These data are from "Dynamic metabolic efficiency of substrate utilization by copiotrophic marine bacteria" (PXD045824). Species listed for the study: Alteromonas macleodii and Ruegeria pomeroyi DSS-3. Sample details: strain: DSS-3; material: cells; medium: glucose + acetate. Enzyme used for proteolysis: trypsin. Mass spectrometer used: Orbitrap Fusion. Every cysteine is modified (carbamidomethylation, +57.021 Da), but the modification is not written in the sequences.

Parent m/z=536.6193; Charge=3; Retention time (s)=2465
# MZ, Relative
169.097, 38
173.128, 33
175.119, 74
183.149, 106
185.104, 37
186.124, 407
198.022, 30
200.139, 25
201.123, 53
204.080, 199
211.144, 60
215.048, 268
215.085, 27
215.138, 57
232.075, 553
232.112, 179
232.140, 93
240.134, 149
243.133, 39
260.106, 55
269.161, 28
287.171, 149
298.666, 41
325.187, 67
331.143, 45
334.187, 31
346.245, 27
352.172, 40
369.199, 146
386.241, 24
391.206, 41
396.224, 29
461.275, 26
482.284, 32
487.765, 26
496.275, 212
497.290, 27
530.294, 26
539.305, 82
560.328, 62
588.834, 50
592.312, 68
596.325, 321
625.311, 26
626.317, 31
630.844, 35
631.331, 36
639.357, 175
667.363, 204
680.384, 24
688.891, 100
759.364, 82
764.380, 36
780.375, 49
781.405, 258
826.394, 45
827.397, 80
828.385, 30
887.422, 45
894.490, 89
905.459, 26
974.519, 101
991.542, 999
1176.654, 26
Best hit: ACVTGKPLNAGGIHGR
Certainty: near certain
Molecular formula: C67H114N24O20S
Share of listed intensity explained: 81%
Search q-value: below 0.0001
Source protein: Glutamate dehydrogenase (SPO1743, Q5LSM4)
Residues: 176-191
Neutral mass: 1606.836 Da
Stretches of unproven order: A1-C2
Peak annotations:
VT-CO internal 173.128
y1+ 175.119
PL-CO internal 183.149
y3++ 185.104
GK internal 186.124
VT internal 201.123
a2+ 204.080
PL internal 211.144
b2+ 232.075
CV-CO internal 232.112
y2+ 232.140
CV internal 260.106
TGK-H2O internal 269.161
TGK internal 287.171
y6++ 298.666
PLN internal 325.187
b3+ 331.143
y7++ 334.187
y3-NH3+ 352.172
y3+ 369.199
VTGK internal 386.241
y8++ 391.206
PLNA internal 396.224
y4+ 482.284
y10-NH3++ 487.765
y10++ 496.275
y5+ 539.305
y11++ 560.328
y12++ 588.834
y6+ 596.325
y13-NH3++ 630.844
y13++ 639.357
y7+ 667.363
y14-NH3++ 680.384
y14++ 688.891
y8-NH3+ 764.380
y8+ 781.405
y9+ 894.490
y10-NH3+ 974.519
y10+ 991.542
y12+ 1176.654